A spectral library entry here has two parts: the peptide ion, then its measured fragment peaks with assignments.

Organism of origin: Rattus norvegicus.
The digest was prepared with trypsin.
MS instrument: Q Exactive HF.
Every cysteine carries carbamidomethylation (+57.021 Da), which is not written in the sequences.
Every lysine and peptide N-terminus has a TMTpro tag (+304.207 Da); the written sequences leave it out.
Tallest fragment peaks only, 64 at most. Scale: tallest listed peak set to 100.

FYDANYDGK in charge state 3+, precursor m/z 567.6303
<110.071, 14>;<120.081, 100> F immonium;<136.076, 42> Y immonium;<141.066, 3>;<159.076, 10> internal DA-CO;<175.119, 4>;<186.087, 4> internal AN;<187.071, 7> internal DA;<217.097, 4>;<230.170, 13>;
<233.092, 4>;<250.119, 10> internal NY-CO;<251.103, 3>;<272.172, 5>;<278.114, 3> internal NY;<301.114, 3> internal DAN;<304.129, 4>;<305.214, 10> intact tag;<323.225, 13>;<388.288, 7>;
<440.283, 60>;<451.320, 16> y1;<496.273, 14>;<500.258, 5>;<508.341, 72> y2;<509.283, 4>;<530.362, 7>;<548.375, 3>;<583.305, 43>;<587.351, 17> a2;
<605.357, 6> y3-H2O;<605.395, 8>;<611.299, 4>;<613.367, 4>;<615.284, 5>;<615.346, 26> b2;<623.369, 67> y3;<639.348, 5>;<654.342, 15>;<658.389, 4>;
<667.341, 9>;<682.337, 12>;<702.447, 6>;<705.393, 3>;<730.313, 10>;<730.373, 80> b3;<768.379, 7>;<773.417, 6> a4;<786.432, 25> y4;<796.425, 4>;
<801.410, 16> b4;<827.390, 4>;<843.395, 3>;<848.415, 10>;<870.431, 6>;<883.449, 4> y5-NH3;<898.426, 11> b5-NH3;<900.476, 7> y5;<915.452, 10> b5;<973.614, 4>;
<974.613, 8>;<977.624, 6>;<979.630, 10>;<1134.749, 38>
Confidence: 99%

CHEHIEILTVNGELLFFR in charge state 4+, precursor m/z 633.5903
<110.071, 4> H immonium;<120.081, 43> F immonium;<155.082, 12>;<165.102, 5>;<175.119, 4> y1;<204.080, 2>;<217.097, 11>;<230.170, 2>;<240.171, 12>;<268.166, 7>;
<288.134, 4>;<292.166, 3>;<305.161, 2> y2-NH3;<305.214, 3> intact tag;<308.106, 3>;<322.188, 3> y2;<330.181, 2>;<387.239, 2>;<392.247, 2>;<415.234, 2>;
<418.298, 2>;<451.320, 7>;<469.256, 11> y3;<484.255, 2>;<521.289, 24>;<531.383, 2>;<548.373, 4>;<582.340, 13> y4;<592.363, 11>;<602.347, 3>;
<620.358, 91>;<630.451, 2>;<637.400, 2>;<695.424, 11> y5;<717.410, 4>;<731.347, 4> b3;<746.437, 2>;<763.509, 2>;<774.432, 100>;<824.465, 3> y6;
<840.410, 5> a4;<859.521, 13>;<868.405, 15> b4;<881.488, 7> y7;<887.516, 46>;<920.502, 2>;<953.495, 5> a5;<978.504, 2> y8-NH3;<981.490, 9> b5;<995.531, 7> y8;
<1034.585, 10>;<1082.538, 3> a6;<1103.607, 2>;<1105.707, 4>;<1110.532, 41> b6;<1110.723, 9>;<1195.622, 6> a7;<1223.617, 25> b7;<1265.842, 19>;<1336.702, 11> b8;
<1419.738, 26> b9-H2O;<1437.749, 4> b9;<1518.807, 2> b10-H2O;<1707.881, 3> b12
Confidence: 99%